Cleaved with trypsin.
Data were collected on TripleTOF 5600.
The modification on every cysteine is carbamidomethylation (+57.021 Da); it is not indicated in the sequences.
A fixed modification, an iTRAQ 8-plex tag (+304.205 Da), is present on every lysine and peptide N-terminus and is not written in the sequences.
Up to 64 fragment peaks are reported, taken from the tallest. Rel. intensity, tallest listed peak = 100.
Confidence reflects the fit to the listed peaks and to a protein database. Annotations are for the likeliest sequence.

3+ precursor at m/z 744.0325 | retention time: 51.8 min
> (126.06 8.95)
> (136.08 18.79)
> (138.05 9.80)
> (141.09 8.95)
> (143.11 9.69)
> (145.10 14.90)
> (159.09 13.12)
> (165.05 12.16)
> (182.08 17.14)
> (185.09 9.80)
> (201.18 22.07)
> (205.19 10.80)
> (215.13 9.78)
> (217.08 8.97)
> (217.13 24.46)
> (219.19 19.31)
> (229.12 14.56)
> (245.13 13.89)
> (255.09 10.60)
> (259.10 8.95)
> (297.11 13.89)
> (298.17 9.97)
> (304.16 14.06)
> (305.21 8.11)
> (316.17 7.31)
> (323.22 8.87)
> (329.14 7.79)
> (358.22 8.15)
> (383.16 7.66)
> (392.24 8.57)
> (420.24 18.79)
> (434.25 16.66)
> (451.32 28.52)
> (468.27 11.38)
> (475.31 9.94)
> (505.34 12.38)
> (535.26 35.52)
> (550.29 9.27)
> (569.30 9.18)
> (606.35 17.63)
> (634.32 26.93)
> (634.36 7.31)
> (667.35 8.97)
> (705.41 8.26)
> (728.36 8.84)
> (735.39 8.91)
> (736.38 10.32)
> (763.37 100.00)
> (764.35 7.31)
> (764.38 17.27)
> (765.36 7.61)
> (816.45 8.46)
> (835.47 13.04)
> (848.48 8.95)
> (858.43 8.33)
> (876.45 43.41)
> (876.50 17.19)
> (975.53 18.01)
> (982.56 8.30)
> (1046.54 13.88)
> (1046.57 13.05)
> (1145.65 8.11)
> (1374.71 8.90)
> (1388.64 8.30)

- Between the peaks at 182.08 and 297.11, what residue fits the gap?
  A gap of 115.03 fits aspartate (D), residue mass 115.03.

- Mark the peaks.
  136.08 (Y immonium), 182.08 (y1), 297.11 (y2), 329.14 (internal VND), 392.24 (a1), 420.24 (b1), 535.26 (b2), 606.35 (a3), 634.32 (b3), 763.37 (b4), 858.43 (b5-H2O), 876.45 (b5), 975.53 (b6), 1046.57 (b7), 1145.65 (b8), 1374.71 (b10)

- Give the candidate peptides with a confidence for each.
  DDVELVAVNDPFITTDY - 0.99

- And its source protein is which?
  Glyceraldehyde-3-phosphate dehydrogenase (Ahy_B08g088981, A0A444XWG6), residues 26 to 42; the same sequence is also encoded elsewhere (other genes: 1).

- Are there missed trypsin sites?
  Zero missed sites.

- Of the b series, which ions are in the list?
  b1, b2, b3, b4, b5, b6, b7, b8 and b10.

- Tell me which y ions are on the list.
  y1 and y2.